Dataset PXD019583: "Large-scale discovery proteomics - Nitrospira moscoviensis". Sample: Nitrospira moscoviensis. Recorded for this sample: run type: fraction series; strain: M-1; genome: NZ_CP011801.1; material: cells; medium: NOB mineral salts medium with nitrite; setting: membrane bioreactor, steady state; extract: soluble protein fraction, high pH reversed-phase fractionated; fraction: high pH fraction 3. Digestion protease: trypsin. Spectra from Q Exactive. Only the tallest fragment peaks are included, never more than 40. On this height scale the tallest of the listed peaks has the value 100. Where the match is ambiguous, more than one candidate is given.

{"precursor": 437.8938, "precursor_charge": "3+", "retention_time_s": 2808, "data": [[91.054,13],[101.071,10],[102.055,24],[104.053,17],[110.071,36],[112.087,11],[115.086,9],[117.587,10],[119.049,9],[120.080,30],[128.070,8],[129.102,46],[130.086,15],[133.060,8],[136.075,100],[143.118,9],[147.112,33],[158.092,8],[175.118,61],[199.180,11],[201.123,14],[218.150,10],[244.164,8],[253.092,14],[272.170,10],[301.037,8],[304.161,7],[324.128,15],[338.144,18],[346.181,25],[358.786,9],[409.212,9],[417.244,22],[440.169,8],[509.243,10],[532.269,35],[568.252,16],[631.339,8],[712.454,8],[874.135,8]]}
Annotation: 175.12 y1 +R, 304.16 y2 +E, 417.24 y3 +L, 532.27 y4 +D, 631.34 y5 +V, 338.14 b3 +AEH, 568.25 b5 +VM, 158.09 y1-NH3, 102.06 imm. E, 104.05 imm. M, 110.07 imm. H, 112.09 imm. R-NH3
ID: AEHVMLVDLER
Match probability: 0.99
Chemical formula: C56H94N16O18S | Bond coverage: 7 of 10 | Organism: Nitrospira moscoviensis | Stretches of unproven order: A1-H3, V4-M5